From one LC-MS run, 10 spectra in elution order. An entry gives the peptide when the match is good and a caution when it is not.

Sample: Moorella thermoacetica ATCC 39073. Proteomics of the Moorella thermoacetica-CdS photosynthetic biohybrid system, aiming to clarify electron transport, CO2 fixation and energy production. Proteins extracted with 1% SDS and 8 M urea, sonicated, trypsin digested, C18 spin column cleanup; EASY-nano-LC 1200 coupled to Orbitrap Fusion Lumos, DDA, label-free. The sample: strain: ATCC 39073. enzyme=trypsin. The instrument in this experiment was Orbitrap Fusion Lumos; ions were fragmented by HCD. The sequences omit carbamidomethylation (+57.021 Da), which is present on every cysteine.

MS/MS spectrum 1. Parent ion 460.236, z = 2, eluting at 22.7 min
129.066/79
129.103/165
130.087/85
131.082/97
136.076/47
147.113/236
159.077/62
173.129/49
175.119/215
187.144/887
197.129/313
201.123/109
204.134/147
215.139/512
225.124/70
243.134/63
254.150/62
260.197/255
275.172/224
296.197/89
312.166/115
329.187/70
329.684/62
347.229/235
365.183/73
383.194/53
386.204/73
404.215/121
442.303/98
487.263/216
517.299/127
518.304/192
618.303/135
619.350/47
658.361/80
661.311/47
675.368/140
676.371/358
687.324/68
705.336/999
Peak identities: 175.119 (y1); 487.263 (y5); 618.303 (y6); 705.336 (y7); 215.139 (b2); 312.166 (y3-17); 687.324 (y7-18); 197.129 (b2-18); 187.144 (a2); 131.082 (int(GT-28)); 159.077 (int(GT)); 173.129 (int(IS-28)); 201.123 (int(IS))
Sequences that fit:
1. TISMGTPGR: confident
Theoretical neutral mass: 918.4593 Da | Cleavages seen: 4 of 8 | Measured neutral mass: 918.457 Da

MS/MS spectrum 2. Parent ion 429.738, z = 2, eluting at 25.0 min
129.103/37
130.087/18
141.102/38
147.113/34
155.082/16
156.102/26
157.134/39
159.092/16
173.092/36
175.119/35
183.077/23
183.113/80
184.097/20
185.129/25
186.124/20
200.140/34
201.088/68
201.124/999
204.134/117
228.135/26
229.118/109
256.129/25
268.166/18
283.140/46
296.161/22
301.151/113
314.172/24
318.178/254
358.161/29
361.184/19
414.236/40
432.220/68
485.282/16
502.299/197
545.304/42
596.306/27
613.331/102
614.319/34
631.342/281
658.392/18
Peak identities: 175.119 (y1); 361.184 (y3); 432.220 (y4); 545.304 (y5); 658.392 (y6); 201.088 (b2); 314.172 (b3); 183.077 (b2-18); 296.161 (b3-18); 173.092 (a2)
Sequences that fit:
1. EALLAADR: fairly confident
Theoretical neutral mass: 857.4607 Da | Cleavages seen: 5 of 7 | Measured neutral mass: 857.461 Da
Apparently also in the isolation window: DLEAINGK [z=2] - 147.113 (y1); 204.134 (y2); 229.118 (b2); 318.178 (y3); 358.161 (b3); 502.299 (y5); 631.342 (y6)

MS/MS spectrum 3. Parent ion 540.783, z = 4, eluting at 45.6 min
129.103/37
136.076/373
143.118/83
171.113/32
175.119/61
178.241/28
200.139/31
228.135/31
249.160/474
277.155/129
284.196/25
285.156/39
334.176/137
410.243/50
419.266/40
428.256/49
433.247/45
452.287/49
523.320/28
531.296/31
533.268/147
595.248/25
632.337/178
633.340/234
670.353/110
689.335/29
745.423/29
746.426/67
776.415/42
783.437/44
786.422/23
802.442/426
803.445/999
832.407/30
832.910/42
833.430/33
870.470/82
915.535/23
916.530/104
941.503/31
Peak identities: 670.353 (y6); 783.437 (y7); 870.470 (y8); 941.503 (y9); 832.407 (y16^2+); 129.103 (a2); 832.910 (y16^2+ 13C)
Sequences that fit:
1. VGINLPHSASDQASLGTHIDK: fairly confident
Theoretical neutral mass: 2159.0971 Da | Cleavages seen: 5 of 20 | Measured neutral mass: 2159.103 Da

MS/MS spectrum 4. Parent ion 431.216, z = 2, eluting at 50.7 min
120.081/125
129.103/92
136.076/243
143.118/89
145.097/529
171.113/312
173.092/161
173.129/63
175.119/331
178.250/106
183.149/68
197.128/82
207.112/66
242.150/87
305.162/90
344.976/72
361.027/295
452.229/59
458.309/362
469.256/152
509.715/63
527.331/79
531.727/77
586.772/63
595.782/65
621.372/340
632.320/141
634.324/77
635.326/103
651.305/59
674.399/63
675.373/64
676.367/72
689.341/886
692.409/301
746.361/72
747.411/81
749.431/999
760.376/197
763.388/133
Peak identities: 175.119 (y1); 469.256 (y3); 632.320 (y4); 689.341 (y5); 760.376 (y6); 173.092 (b2); 305.162 (y2-17); 452.229 (y3-17); 145.097 (a2); 120.081 (Imm-F); 136.076 (Imm-Y)
Sequences that fit:
1. TAGYFFR: confident
Theoretical neutral mass: 860.4181 Da | Cleavages seen: 5 of 6 | Measured neutral mass: 860.417 Da
Apparently also in the isolation window: LGAYGLIR [z=2] - 171.113 (b2); 242.150 (b3); 458.309 (y4); 621.372 (y5); 692.409 (y6); 749.431 (y7)

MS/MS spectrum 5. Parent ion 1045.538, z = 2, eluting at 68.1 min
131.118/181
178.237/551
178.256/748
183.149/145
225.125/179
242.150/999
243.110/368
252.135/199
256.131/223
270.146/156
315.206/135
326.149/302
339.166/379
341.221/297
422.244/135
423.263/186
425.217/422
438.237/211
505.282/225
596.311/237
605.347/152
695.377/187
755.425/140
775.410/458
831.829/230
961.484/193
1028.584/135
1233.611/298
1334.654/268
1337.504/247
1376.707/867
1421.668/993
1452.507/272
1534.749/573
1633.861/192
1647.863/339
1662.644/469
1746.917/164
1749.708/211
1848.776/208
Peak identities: 775.410 (y7); 961.484 (y9); 1233.611 (y12); 1334.654 (y13); 1421.668 (y14); 1534.749 (y15); 1647.863 (y16); 1746.917 (y17); 243.110 (b2); 326.149 (b3-18); 425.217 (b4-18)
Sequences that fit:
1. NQTVIISTGSQGEPMSALTR: fairly confident
Theoretical neutral mass: 2089.0474 Da | Cleavages seen: 9 of 19 | Measured neutral mass: 2089.061 Da

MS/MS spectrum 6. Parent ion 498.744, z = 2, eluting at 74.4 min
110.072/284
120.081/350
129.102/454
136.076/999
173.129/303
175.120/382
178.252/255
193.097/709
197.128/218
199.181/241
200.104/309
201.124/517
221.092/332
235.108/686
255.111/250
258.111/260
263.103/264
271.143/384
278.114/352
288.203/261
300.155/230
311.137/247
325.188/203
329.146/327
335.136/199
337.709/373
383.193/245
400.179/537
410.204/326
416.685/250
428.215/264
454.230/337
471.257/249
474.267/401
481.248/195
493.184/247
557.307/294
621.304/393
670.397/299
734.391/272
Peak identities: 175.120 (y1); 288.203 (y2); 474.267 (y4); 621.304 (y5); 734.391 (y6); 263.103 (b2); 557.307 (y5-64); 235.108 (a2); 300.155 (int(GEI)); 120.081 (Imm-F)
Sequences that fit:
1. DFLM[+15.9949]GEIR: confident
Theoretical neutral mass: 995.4746 Da | Cleavages seen: 5 of 7 | Measured neutral mass: 995.473 Da

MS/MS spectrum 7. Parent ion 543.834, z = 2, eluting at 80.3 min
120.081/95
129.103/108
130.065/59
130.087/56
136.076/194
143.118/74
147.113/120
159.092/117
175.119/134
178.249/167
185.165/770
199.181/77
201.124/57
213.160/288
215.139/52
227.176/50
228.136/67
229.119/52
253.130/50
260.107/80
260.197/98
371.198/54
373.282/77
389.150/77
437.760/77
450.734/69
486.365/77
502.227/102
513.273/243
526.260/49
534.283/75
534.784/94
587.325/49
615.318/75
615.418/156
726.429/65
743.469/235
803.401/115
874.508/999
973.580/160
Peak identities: 147.113 (y1); 260.197 (y2); 373.282 (y3); 486.365 (y4); 743.469 (y6); 874.508 (y7); 437.760 (y7^2+); 973.580 (y8); 213.160 (b2); 129.103 (y1-18); 130.087 (y1-17); 185.165 (a2); 199.181 (int(LL-28)); 227.176 (int(LL)); 260.107 (int(MQ)); 389.150 (int(MQE))
Sequences that fit:
1. LVMQELLLK: confident
Theoretical neutral mass: 1085.6519 Da | Cleavages seen: 7 of 8 | Measured neutral mass: 1085.653 Da

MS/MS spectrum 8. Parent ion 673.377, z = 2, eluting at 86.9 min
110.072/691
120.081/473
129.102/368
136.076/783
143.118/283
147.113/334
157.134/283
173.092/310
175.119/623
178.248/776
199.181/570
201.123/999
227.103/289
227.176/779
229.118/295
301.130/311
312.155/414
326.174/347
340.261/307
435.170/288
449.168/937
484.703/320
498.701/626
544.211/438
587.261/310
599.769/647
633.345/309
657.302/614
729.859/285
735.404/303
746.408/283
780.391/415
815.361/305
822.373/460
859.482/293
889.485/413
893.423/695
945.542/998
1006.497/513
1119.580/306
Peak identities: 175.119 (y1); 822.373 (y8); 893.423 (y9); 1006.497 (y10); 1119.580 (y11); 227.176 (b2); 340.261 (b3); 199.181 (a2)
Sequences that fit:
1. LLLLADVSGSMAR: fairly confident
Theoretical neutral mass: 1344.7435 Da | Cleavages seen: 5 of 12 | Measured neutral mass: 1344.739 Da

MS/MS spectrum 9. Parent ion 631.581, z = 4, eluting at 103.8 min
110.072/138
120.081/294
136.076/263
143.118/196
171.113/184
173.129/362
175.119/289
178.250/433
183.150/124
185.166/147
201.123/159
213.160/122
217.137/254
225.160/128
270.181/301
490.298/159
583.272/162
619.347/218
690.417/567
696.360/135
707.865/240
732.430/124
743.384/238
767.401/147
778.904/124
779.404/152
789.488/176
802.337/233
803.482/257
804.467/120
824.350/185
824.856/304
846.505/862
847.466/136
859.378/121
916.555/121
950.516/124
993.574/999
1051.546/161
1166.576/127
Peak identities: 175.119 (y1); 619.347 (y5); 732.430 (y6); 916.555 (y8); 707.865 (y12^2+); 743.384 (y13^2+); 778.904 (y14^2+); 201.123 (b2); 173.129 (a2); 270.181 (a3); 583.272 (int(PLDGEA)); 110.072 (Imm-H); 136.076 (Imm-Y); 779.404 (y14^2+ 13C)
Sequences that fit:
1. SLPLDGEALAAAGYDYIALGHIHR: fairly confident
Theoretical neutral mass: 2522.2918 Da | Cleavages seen: 8 of 23 | Measured neutral mass: 2522.295 Da
Apparently also in the isolation window: GLVFGVSITITR [z=2] - 171.113 (b2); 490.298 (y4); 690.417 (y6); 789.488 (y7); 846.505 (y8); 993.574 (y9)

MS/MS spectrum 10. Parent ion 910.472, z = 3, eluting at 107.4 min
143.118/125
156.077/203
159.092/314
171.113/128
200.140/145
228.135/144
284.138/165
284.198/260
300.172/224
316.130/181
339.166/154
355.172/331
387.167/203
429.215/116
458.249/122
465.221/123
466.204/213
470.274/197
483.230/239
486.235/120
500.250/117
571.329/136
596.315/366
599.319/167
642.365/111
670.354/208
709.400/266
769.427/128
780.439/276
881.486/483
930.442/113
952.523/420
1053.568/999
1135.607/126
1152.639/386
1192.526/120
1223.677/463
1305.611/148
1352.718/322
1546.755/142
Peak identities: 930.442 (y8); 1192.526 (y10); 1305.611 (y11); 1546.755 (y14); 228.135 (b2); 429.215 (y4-17); 339.166 (b4-17); 200.140 (a2)
Sequences that fit:
1. QVGAVVAPNFSLGAILMMHFAEEAAR: tentative
Measured neutral mass: 2728.394 Da